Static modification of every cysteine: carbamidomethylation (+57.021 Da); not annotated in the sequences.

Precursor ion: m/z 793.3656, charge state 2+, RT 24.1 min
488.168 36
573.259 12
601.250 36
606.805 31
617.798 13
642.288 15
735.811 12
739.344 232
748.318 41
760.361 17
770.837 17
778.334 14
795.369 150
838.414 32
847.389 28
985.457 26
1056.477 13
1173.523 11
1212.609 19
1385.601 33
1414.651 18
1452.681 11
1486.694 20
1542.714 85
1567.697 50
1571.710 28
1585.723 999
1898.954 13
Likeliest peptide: [+43.0058]-GASDGGLFVPHSENR
ID confidence: 0.85
Theoretical neutral mass: 1584.7281 Da
Matched intensity: 76%
Bond coverage: 7 of 14
Protein: Large ribosomal subunit protein uL18 C-terminal eukaryotes domain-containing protein (PDIGIT_LOCUS5438, A0A9W4UAL3)
Position in protein: 168-182
Taxon: Periconia digitata
Order taken from the database: G1-A2, S3-D4, H11-R15
What each peak is:
488.17 b6
573.26 a7
601.25 b7
606.81 y11++
642.29 y5
739.34 y6
748.32 b8
838.41 y7
847.39 b9
985.46 y8
1212.61 y11
1414.65 y13
1585.72 parent

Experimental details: The sample was taken from Periconia digitata. Recorded for this sample: strain: Y3 (CNCM I-4278); material: mycelium. Protease used: trypsin. Source instrument: timsTOF Pro.